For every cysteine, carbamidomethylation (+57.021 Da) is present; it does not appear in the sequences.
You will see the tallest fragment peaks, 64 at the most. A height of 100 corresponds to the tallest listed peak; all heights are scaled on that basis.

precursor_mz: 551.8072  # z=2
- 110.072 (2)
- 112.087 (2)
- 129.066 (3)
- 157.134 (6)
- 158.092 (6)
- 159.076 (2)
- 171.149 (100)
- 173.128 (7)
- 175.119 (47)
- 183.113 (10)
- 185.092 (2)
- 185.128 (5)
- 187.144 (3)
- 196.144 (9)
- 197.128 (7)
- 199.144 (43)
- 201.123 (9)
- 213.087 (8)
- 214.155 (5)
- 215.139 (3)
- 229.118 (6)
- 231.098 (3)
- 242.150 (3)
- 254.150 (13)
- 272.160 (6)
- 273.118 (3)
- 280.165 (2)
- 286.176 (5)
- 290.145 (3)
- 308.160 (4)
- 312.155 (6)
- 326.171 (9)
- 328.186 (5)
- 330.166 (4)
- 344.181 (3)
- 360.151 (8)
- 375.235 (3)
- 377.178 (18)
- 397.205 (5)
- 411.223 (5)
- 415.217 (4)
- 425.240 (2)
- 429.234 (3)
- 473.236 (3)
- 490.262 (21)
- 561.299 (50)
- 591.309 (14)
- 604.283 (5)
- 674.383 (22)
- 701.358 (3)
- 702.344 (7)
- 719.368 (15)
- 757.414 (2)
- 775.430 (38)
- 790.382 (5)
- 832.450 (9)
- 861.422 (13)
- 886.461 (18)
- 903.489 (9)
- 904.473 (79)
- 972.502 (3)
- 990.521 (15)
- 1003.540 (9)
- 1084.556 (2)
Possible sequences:
1. VVETLAISDR	99%
Mods: none; Theoretical neutral mass: 1101.6030 Da; Precursor mass error: -2.8 ppm; Bond coverage: 9 of 9; Stretches of unproven order: none
Annotation:
imm. R-NH3	112.087
internal LA-CO	157.134
y1-NH3	158.092
a2	171.149
internal IS-CO	173.128
y1	175.119
internal IS-H2O	183.113
internal LA	185.128
internal TL-CO	187.144
internal TL-H2O	197.128
b2	199.144
internal IS	201.123
internal ET-H2O	213.087
internal TL	215.139
internal VE	229.118
internal ET	231.098
internal AIS-H2O	254.150
internal AIS	272.160
y2-NH3	273.118
internal TLA	286.176
y2	290.145
internal VET-H2O	312.155
internal ETL-H2O	326.171
b3	328.186
internal VET	330.166
internal ETL	344.181
y3-NH3	360.151
y3	377.178
b4-H2O	411.223
internal ETLA	415.217
b4	429.234
y4-NH3	473.236
y4	490.262
y5	561.299
y6	674.383
y7-H2O	757.414
y7	775.430
y8-H2O	886.461
y8	904.473
y9	1003.540

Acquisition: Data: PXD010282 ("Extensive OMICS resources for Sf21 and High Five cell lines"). Species in the dataset: Spodoptera frugiperda and Trichoplusia ni. Sample details: strain: Sf21; material: cells; extract: tryptic peptides, high pH reversed-phase prefractionated; method: MaxQuant Andromeda peak list, HCD FTMS. Protein digestion was performed with trypsin. Peaks come from MaxQuant's processed lists, in which most multiply charged fragments are given as 1+.